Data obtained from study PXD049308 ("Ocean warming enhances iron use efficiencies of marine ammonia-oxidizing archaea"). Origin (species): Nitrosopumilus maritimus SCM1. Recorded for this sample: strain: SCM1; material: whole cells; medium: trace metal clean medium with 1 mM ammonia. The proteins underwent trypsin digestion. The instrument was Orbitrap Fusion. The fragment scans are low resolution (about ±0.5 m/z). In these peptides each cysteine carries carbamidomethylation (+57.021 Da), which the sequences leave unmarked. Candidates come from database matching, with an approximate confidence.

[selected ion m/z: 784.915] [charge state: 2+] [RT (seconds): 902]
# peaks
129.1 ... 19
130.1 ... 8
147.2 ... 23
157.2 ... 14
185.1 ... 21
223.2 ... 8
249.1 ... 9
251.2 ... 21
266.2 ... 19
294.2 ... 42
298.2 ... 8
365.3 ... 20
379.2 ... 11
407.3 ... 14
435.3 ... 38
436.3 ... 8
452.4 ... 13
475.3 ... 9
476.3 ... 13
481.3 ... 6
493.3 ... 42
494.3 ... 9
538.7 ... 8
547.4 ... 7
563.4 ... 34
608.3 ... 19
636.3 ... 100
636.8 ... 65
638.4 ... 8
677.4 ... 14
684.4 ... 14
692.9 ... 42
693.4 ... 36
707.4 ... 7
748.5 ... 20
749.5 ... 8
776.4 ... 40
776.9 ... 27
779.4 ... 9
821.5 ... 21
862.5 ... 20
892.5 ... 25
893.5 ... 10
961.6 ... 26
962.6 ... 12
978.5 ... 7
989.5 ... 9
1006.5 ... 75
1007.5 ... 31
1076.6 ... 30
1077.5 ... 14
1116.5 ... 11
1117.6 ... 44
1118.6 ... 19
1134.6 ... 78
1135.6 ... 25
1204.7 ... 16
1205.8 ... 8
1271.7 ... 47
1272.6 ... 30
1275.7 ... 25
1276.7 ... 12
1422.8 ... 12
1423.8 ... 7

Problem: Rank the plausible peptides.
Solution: AIIHQNANVDQAFK [99%]

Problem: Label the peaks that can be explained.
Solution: 129.1 (y1-H2O) | 147.2 (y1) | 157.2 (a2) | 185.1 (b2) | 294.2 (y2) | 298.2 (b3) | 365.3 (y3) | 407.3 (a4) | 435.3 (b4) | 436.3 (b4 iso1) | 475.3 (y4-H2O) | 476.3 (y4-NH3) | 481.3 (b9++) | 493.3 (y4) | 494.3 (y4 iso1) | 538.7 (b10++) | 563.4 (b5) | 608.3 (y5) | 636.3 (y11++) | 638.4 (b12++) | 677.4 (b6) | 692.9 (y12++) | 707.4 (y6) | 748.5 (b7) | 749.5 (b7 iso1) | 821.5 (y7) | 862.5 (b8) | 892.5 (y8) | 893.5 (y8 iso1) | 961.6 (b9) | 962.6 (b9 iso1) | 989.5 (y9-NH3) | 1006.5 (y9) | 1007.5 (y9 iso1) | 1076.6 (b10) | 1077.5 (b10 iso1) | 1116.5 (y10-H2O) | 1117.6 (y10-NH3) | 1118.6 (y10-NH3 iso1) | 1134.6 (y10) | 1135.6 (y10 iso1) | 1204.7 (b11) | 1205.8 (b11 iso1) | 1271.7 (y11) | 1272.6 (y11 iso1) | 1275.7 (b12) | 1276.7 (b12 iso1) | 1422.8 (b13) | 1423.8 (b13 iso1)

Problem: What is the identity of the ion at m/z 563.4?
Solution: The peak at m/z 563.4 belongs to b5, i.e. the first 5 residues (AIIHQ), charge 1+.

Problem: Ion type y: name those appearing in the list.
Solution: y1, y2, y3, y4, y5, y6, y7, y8, y9, y10, y11 and y12.

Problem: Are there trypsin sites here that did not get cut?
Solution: No site was missed.

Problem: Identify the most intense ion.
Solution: Peak at m/z 636.3, assigned y11++: the last 11 residues (HQNANVDQAFK), charge 2+.